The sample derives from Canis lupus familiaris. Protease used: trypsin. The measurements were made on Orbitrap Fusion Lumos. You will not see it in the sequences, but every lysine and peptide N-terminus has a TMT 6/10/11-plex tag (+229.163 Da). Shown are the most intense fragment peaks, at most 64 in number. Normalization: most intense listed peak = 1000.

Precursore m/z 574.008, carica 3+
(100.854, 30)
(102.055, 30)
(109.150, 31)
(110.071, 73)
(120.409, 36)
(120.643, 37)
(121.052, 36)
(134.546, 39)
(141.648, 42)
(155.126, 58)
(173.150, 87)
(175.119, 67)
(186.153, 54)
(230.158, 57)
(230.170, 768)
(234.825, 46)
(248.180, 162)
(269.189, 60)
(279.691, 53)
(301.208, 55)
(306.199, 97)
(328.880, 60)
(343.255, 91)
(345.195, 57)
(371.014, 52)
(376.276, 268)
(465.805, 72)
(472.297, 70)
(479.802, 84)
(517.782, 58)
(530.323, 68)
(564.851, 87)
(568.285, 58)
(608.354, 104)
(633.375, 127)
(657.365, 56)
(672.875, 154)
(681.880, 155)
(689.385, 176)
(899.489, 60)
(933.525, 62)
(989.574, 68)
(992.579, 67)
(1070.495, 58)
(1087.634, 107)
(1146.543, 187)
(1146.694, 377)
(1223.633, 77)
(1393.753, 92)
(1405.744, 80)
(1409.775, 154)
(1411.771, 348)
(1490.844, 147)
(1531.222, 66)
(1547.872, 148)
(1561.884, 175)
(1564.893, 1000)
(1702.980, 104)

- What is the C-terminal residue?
  Lysine, written K.

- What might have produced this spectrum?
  {"IEKEEQEK": 0.98}

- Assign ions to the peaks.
  m/z 376.276: y1
m/z 633.375: y3
m/z 689.385: y7^2+
m/z 343.255: b1
m/z 472.297: b2
m/z 479.802: b4^2+
m/z 1087.634: b5
m/z 608.354: b6^2+
m/z 672.875: b7^2+
m/z 102.055: imm(E)
m/z 230.170: cleaved tag

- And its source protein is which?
  Golgi resident protein GCP60 (ACBD3, A0A8C0SB69), residues 181 to 188.

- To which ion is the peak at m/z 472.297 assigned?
  The identity of the m/z 472.297 peak is b2: the first 2 residues (IE), charge 1+.

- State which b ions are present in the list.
  b1, b2, b4, b5, b6 and b7.

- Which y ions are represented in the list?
  y1, y3 and y7.